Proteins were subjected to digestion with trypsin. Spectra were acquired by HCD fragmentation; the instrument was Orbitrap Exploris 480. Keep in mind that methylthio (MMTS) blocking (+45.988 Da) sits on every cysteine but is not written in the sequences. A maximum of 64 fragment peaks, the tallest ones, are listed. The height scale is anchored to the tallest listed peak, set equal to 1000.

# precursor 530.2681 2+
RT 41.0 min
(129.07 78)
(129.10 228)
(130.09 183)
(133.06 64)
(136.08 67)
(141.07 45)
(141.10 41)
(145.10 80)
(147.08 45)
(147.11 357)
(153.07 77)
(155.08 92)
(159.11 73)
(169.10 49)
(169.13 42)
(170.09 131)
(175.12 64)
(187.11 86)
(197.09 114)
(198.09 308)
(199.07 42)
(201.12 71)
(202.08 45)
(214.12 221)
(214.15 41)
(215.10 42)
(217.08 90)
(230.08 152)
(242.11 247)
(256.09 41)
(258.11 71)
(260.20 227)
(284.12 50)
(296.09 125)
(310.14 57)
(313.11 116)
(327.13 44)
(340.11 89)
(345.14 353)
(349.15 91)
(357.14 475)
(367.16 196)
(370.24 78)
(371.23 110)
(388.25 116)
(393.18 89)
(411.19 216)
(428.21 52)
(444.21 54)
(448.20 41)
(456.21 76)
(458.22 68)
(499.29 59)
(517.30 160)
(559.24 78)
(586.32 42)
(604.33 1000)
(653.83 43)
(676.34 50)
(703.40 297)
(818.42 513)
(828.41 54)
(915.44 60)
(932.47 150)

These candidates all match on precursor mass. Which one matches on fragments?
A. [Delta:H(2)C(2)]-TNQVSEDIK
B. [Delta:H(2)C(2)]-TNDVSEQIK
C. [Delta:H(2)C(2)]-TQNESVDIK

Select B ([Delta:H(2)C(2)]-TNDVSEQIK). b and y ions with a match: 5 for A, 11 for B and 3 for C.

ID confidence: 0.85
Ion assignments:
- 147.11: y1 +K
- 260.20: y2 +I
- 388.25: y3 +Q
- 517.30: y4 +E
- 604.33: y5 +S
- 703.40: y6 +V
- 818.42: y7 +D
- 932.47: y8 +N
- 242.11: b2 +[Delta:H(2)C(2)]-TN
- 357.14: b3 +D
- 456.21: b4 +V
- 129.10: y1-18
- 130.09: y1-17
- 370.24: y3-18
- 371.23: y3-17
- 499.29: y4-18
- 586.32: y5-18
- 915.44: y8-17
- 458.22: y8-17^2+
- 340.11: b3-17
- 214.12: a2
- 428.21: a4
- 159.11: int VS-28
- 169.10: int VS-18
- 187.11: int VS
- 199.07: int SE-18
- 202.08: int ND-28
- 215.10: int DV
- 217.08: int SE
- 230.08: int ND
- 258.11: int EQ
- 327.13: int SEQ-18
- 345.14: int SEQ
- 444.21: int VSEQ